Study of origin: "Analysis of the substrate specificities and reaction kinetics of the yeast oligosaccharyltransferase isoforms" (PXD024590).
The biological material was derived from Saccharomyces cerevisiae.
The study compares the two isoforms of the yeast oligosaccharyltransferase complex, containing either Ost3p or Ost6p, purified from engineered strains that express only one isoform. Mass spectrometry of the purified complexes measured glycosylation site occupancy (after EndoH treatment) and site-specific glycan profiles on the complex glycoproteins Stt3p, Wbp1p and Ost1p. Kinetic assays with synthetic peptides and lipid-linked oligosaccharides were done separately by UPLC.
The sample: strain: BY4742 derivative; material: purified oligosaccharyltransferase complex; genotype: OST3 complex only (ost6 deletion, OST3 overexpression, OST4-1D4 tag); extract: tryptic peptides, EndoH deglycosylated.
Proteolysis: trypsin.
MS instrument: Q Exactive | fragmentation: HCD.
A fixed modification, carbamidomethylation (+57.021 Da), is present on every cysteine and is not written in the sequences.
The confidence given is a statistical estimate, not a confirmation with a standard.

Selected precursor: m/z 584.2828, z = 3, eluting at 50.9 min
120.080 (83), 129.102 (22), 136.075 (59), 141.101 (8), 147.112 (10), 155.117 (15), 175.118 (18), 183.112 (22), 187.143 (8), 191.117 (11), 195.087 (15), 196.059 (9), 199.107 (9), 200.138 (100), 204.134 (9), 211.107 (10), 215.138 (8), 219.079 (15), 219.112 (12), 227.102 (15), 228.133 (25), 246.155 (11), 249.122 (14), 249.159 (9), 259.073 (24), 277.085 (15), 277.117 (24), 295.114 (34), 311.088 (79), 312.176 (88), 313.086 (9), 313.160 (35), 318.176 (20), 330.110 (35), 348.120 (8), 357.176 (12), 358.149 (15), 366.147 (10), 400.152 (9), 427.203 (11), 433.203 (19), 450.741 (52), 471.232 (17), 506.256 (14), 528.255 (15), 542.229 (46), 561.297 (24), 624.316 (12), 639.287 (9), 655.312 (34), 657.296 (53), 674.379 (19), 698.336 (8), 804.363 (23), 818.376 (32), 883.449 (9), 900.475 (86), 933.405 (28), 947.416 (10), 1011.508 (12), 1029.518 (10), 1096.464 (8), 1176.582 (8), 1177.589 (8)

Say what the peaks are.
147.112 y1, 204.134 y2, 318.176 y3, 433.203 y4, 561.297 y5, 674.379 y6, 900.475 y8, 450.741 y8^2+, 1029.518 y9, 1176.582 y10, 624.316 y11^2+, 228.133 b2, 357.176 b3, 129.102 y1-18, 883.449 y8-17, 1011.508 y9-18, 506.256 y9-18^2+, 211.107 b2-17, 200.138 a2, 330.110 int. EM(ox)A-18, 348.120 int. EM(ox)A, 366.147 int. M(ox)AF, 120.080 imm. F, 1177.589 y10 iso1

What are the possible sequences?
NLEM(ox)AFEPEIKDNGK
Chance of being right: 0.99
Close rivals: nothing close